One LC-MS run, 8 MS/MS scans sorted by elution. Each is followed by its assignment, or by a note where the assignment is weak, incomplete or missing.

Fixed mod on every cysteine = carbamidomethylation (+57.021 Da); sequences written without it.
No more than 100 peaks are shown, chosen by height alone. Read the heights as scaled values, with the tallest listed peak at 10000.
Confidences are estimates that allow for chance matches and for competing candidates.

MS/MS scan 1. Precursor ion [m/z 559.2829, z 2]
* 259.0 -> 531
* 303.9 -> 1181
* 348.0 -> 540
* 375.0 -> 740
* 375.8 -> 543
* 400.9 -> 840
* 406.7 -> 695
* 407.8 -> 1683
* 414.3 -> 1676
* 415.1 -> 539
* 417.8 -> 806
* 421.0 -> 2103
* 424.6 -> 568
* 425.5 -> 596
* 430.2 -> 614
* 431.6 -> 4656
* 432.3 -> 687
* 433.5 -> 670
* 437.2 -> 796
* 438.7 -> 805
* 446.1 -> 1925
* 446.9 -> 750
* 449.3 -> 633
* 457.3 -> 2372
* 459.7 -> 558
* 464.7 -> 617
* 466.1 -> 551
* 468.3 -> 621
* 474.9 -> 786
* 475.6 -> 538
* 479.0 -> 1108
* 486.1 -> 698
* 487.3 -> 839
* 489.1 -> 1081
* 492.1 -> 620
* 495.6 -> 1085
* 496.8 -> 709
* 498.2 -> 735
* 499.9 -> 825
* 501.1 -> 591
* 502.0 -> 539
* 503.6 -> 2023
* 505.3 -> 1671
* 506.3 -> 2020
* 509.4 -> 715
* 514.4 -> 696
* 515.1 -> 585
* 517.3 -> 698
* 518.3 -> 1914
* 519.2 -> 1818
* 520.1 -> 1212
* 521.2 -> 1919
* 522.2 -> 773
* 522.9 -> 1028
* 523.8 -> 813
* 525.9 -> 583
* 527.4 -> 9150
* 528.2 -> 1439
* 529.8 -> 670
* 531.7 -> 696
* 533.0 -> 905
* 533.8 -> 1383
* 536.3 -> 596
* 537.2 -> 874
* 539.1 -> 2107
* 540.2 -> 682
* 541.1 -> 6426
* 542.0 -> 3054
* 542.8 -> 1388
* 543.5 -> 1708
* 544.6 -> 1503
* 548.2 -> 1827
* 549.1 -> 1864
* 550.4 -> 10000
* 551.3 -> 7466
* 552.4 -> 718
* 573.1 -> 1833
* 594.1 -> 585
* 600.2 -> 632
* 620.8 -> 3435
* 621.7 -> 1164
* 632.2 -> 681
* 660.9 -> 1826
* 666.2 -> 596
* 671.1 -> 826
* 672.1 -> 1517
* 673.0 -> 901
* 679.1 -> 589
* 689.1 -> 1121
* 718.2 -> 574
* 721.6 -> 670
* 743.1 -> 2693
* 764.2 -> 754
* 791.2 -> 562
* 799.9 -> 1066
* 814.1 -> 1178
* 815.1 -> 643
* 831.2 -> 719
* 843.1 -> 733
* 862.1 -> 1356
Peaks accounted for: y4 = 573.1; y5 +V = 672.1; y6 +A = 743.1; y7 +A = 814.1; y7^2 = 407.8; y8^2 +V = 457.3; b3 +GFV = 303.9; b4 +A = 375.0; b5 +A = 446.1; precursor-H2O^2 = 550.4; b5 M+1 = 446.9; y7 M+1 = 815.1
Candidate: GFVAAVNHM[+15.9949]R
How sure: low
Other candidates: nothing close
Precursor neutral mass: 1116.551 Da

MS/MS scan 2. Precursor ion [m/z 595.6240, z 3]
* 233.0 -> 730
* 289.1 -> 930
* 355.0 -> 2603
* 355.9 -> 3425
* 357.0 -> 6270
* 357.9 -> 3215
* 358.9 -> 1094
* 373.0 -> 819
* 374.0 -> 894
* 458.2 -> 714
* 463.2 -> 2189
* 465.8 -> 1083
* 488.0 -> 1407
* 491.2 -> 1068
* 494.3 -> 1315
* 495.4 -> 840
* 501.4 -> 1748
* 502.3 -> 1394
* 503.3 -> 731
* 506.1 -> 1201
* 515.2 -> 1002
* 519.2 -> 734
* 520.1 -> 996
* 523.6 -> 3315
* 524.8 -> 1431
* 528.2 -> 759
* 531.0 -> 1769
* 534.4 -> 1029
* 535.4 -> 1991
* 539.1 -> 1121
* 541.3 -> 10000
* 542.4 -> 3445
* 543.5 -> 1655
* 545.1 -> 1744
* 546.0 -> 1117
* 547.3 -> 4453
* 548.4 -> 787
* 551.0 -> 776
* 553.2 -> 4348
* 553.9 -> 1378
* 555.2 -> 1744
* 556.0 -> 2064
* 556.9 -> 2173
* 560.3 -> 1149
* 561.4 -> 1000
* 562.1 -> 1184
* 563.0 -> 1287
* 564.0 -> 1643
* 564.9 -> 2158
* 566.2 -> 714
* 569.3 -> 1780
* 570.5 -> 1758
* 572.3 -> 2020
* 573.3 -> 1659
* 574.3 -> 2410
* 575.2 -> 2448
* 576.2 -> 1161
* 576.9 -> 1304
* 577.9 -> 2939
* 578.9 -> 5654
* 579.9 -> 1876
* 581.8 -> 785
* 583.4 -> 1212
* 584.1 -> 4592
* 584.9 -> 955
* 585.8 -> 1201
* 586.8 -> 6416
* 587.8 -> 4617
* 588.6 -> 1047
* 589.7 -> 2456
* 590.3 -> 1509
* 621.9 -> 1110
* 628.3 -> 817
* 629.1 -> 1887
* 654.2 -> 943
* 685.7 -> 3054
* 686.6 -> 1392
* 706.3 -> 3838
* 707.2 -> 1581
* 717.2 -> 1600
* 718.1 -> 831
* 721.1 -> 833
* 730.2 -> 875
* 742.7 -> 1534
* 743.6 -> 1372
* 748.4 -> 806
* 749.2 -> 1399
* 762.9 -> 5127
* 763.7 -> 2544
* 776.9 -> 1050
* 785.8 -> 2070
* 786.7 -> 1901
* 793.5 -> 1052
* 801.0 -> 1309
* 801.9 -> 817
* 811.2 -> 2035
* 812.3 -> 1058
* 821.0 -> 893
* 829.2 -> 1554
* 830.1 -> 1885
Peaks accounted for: y2 +NR = 289.1; y6 = 717.2; y8^2 +AH = 463.2; y9^2 +E = 528.2; y13^2 = 706.3; y14^2 +L = 762.9; a2 = 233.0; y6 M+1 = 718.1
Candidate: YPLSQAAEAHADLENR
How sure: low
Other candidates: nothing close
Precursor neutral mass: 1783.850 Da

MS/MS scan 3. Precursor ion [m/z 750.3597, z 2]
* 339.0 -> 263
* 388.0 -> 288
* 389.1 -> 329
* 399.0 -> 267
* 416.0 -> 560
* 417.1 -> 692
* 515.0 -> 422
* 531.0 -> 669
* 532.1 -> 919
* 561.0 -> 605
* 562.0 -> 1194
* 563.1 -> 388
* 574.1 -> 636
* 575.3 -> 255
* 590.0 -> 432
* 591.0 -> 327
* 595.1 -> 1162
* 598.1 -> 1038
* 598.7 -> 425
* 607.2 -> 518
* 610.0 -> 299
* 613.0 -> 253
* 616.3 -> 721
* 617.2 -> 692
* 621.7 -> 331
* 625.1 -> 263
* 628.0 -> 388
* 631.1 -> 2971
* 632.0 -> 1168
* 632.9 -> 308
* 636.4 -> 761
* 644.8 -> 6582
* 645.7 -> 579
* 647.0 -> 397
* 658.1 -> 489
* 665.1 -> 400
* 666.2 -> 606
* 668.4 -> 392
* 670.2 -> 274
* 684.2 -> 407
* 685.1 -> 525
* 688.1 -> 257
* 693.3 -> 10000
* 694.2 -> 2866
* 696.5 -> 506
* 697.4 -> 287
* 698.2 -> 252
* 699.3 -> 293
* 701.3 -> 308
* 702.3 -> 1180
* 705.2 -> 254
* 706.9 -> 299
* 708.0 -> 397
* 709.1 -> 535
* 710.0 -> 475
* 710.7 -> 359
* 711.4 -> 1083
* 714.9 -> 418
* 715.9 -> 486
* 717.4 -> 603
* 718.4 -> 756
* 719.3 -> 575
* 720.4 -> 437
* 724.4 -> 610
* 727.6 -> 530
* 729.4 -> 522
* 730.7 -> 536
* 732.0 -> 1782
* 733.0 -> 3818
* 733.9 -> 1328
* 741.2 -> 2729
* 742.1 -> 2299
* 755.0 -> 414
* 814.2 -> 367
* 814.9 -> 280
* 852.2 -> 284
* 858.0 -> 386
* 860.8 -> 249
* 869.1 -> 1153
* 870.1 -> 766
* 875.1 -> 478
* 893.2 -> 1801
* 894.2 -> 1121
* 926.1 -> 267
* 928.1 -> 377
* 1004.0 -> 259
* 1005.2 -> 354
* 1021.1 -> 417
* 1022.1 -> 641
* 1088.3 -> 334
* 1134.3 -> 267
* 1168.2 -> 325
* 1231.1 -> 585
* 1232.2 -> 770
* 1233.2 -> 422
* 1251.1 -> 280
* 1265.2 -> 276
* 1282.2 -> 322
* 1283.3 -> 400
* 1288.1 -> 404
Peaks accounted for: y6 = 574.1; y7 +G = 631.1; y9 +FD = 893.2; y11 +LQ = 1134.3; y13^2 +GP = 644.8; y14^2 +P = 693.3; b6 = 607.2; b8 +FD = 869.1; b6-NH3 = 590.0; b8-NH3 = 852.2; precursor-H2O^2 = 741.2; y6 M+1 = 575.3; y7 M+1 = 632.0; b8 M+1 = 870.1; y9 M+1 = 894.2
Candidate: NPGPLQFDGPGSDAK
How sure: moderate
Other candidates: nothing close
Precursor neutral mass: 1498.705 Da

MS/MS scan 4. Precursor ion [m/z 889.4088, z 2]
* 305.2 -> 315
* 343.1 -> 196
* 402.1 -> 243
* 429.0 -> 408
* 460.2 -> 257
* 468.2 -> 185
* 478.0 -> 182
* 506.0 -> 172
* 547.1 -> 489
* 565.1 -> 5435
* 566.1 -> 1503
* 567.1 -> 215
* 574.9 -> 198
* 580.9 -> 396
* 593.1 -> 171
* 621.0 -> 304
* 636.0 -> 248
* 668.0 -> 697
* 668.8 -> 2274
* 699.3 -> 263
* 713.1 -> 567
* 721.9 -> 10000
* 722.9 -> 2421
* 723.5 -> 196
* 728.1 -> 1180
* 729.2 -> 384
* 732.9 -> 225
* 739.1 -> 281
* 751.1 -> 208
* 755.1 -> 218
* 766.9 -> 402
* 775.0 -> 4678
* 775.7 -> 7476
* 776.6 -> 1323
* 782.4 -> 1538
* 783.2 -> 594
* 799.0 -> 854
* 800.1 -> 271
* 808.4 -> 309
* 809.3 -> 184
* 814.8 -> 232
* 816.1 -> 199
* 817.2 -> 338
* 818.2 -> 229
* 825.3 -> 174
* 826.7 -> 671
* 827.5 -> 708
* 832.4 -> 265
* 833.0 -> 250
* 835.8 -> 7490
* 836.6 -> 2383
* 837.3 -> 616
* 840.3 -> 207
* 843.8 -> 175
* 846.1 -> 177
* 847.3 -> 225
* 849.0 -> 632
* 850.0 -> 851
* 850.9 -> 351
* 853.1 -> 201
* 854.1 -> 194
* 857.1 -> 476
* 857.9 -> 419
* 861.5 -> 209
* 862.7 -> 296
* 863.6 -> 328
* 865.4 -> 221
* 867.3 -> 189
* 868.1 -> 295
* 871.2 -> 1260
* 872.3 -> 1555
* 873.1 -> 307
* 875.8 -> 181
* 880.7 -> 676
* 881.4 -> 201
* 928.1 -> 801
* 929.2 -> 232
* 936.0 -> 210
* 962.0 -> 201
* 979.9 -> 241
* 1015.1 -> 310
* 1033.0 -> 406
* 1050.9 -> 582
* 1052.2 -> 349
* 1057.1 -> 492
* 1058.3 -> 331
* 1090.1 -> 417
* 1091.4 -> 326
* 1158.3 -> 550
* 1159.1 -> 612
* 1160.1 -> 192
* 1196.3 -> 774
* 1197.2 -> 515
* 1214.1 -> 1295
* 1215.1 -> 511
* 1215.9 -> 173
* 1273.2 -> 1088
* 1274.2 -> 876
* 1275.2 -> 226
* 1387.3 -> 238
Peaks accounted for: none
Candidate: none found
Precursor neutral mass: 1776.803 Da

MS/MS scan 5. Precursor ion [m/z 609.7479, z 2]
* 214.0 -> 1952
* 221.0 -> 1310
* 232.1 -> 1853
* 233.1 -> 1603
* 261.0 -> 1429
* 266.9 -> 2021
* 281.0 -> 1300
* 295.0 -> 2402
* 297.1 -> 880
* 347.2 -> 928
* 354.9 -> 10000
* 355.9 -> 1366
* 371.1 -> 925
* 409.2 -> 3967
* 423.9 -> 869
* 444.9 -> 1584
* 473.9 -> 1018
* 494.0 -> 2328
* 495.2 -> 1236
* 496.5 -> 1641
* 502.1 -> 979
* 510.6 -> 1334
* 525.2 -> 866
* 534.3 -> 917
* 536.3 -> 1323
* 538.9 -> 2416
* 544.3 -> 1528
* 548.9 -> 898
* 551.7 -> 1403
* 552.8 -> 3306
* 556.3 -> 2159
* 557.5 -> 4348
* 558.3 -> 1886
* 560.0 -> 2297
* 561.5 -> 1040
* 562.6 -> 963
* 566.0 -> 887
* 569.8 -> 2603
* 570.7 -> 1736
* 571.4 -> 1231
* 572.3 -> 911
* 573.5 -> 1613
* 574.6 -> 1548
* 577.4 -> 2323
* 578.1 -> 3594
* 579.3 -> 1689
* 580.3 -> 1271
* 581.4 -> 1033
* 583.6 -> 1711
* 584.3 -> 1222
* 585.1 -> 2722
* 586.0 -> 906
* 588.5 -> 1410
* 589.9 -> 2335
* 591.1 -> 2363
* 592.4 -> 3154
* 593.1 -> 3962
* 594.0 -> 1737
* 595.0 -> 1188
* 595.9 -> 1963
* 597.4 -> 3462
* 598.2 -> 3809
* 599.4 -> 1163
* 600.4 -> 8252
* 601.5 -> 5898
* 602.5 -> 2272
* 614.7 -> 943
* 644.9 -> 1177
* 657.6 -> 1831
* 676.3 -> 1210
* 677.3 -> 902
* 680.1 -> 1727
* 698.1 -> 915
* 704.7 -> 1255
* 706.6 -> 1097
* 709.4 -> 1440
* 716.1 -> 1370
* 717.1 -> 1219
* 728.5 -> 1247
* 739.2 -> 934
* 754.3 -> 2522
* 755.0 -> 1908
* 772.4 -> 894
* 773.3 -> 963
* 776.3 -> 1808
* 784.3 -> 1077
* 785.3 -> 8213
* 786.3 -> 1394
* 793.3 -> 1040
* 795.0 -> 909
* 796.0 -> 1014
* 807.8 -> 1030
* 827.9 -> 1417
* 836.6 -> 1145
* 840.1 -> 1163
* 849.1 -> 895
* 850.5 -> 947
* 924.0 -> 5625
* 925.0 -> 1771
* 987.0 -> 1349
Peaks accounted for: y2 +GR = 232.1; y3 +D = 347.2; y4 +F = 494.0; y5 +W = 680.1; y7 +ED = 924.0; b2 +FM[+15.9949] = 295.0; b3 +E = 423.9; b4 +D = 538.9; a2 = 266.9; precursor-H2O^2 = 600.4; y7 M+1 = 925.0
Candidate: FM[+15.9949]EDWFDGR
How sure: moderate
Other candidates: nothing close
Precursor neutral mass: 1217.481 Da

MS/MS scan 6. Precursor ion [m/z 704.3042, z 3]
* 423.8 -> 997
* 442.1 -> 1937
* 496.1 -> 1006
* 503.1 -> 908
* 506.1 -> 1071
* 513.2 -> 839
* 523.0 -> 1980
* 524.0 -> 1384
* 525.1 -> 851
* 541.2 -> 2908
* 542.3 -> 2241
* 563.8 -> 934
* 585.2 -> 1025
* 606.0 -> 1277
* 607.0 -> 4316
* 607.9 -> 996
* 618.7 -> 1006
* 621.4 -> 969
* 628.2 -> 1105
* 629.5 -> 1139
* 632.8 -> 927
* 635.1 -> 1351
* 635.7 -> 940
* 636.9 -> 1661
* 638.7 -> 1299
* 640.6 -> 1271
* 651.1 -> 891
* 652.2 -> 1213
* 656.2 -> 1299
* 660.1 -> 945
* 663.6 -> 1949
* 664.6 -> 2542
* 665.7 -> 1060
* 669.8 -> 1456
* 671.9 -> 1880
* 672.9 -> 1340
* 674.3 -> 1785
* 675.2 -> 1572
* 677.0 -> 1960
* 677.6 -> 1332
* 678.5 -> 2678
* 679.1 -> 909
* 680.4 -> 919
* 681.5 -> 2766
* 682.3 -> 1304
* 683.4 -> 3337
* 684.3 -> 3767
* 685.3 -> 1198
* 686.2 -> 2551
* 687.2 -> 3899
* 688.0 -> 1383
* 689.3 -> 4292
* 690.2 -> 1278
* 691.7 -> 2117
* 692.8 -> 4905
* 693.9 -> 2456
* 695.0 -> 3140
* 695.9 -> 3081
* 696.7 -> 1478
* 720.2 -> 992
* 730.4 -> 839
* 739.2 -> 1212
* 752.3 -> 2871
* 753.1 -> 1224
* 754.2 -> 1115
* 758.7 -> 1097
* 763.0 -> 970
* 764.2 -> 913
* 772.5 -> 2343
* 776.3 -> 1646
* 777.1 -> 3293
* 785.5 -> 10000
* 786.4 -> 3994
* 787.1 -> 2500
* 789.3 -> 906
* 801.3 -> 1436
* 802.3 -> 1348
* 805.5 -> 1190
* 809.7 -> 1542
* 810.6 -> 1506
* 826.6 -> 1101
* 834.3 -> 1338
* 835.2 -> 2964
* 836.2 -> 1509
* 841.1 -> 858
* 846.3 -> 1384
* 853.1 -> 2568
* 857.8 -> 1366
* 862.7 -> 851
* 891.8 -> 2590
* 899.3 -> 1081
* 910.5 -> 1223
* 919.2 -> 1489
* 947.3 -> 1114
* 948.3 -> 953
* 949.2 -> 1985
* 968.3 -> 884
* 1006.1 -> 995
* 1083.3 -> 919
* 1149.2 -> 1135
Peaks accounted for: none
Candidate: no peptide assigned
Precursor neutral mass: 2109.891 Da

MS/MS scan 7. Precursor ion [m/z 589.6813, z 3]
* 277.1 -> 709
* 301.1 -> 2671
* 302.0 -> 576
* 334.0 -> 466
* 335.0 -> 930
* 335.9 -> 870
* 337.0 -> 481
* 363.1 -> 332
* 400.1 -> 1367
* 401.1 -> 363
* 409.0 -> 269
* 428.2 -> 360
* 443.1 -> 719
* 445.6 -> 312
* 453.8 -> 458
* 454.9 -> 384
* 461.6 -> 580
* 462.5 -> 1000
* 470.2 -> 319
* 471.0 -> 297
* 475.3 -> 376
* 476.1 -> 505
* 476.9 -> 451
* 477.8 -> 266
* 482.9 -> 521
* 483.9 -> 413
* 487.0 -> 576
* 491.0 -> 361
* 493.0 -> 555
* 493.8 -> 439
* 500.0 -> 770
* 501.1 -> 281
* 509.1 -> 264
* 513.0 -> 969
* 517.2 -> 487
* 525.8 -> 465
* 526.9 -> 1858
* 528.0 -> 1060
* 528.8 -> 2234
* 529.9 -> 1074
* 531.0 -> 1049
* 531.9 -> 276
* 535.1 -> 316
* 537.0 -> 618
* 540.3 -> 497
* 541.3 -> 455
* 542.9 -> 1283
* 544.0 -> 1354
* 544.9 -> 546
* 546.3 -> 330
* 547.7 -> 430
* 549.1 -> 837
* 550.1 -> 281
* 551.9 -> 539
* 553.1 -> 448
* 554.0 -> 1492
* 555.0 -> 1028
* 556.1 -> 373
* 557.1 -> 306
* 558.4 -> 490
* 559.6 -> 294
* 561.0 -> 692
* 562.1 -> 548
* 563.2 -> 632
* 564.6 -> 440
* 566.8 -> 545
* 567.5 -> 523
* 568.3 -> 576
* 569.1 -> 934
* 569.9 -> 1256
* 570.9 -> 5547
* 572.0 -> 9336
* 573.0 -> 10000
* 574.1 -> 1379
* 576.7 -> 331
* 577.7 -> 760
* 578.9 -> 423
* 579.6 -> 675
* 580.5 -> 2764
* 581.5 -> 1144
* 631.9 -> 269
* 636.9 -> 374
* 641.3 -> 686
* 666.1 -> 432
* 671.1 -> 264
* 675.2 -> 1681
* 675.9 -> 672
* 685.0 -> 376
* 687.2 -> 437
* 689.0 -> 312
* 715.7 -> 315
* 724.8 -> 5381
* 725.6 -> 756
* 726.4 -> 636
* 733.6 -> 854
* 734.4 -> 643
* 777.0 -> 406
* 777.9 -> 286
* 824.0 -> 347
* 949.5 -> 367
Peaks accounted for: y3 +PGK = 301.1; y4 +V = 400.1; y7 +LSS = 687.2; b5 = 428.2; b15^2 = 733.6; b14-H2O^2 = 675.2; b15-H2O^2 = 724.8; y4 M+1 = 401.1
Candidate: VDAAAALLELLLSSVPGK
How sure: low
Other candidates: nothing close
Precursor neutral mass: 1766.022 Da

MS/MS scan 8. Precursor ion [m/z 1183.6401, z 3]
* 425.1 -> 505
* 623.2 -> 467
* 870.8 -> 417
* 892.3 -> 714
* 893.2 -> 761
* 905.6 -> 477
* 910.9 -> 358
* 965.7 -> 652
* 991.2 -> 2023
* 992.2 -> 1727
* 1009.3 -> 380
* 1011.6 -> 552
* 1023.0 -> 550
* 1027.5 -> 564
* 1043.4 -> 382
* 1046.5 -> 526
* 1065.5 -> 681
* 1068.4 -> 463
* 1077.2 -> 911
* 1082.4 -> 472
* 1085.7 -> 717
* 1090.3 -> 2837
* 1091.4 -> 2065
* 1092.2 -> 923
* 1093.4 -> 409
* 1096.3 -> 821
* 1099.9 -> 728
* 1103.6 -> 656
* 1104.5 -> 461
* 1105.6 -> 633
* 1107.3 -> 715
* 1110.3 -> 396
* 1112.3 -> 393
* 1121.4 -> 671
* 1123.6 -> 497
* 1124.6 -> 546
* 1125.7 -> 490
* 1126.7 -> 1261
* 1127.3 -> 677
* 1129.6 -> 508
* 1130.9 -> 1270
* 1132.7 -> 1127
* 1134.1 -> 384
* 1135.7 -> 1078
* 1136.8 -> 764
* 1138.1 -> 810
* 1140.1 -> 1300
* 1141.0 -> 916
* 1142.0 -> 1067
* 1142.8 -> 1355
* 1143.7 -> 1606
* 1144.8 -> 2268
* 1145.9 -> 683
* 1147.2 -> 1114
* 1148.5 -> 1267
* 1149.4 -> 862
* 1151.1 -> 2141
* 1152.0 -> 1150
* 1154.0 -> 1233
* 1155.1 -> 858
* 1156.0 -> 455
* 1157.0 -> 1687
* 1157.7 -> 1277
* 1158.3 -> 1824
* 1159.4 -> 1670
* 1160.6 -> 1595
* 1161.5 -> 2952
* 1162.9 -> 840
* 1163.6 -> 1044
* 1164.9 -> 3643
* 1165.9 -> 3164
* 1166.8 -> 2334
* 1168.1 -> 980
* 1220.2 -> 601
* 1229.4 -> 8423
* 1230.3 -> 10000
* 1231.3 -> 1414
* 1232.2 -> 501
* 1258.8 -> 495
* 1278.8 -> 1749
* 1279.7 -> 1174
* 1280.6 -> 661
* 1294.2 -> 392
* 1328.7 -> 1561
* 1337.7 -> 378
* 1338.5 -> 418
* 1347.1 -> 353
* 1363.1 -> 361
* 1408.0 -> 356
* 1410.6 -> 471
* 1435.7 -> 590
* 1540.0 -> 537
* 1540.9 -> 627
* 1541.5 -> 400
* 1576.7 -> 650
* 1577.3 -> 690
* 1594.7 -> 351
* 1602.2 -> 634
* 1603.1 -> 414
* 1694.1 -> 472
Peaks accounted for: none
Candidate: none found
Precursor neutral mass: 3547.898 Da

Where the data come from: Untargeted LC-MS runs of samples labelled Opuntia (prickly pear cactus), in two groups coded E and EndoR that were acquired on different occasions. Peptides were produced with trypsin as the protease. Dissociation method: CID. Expect fragment mass errors of up to 0.5 m/z.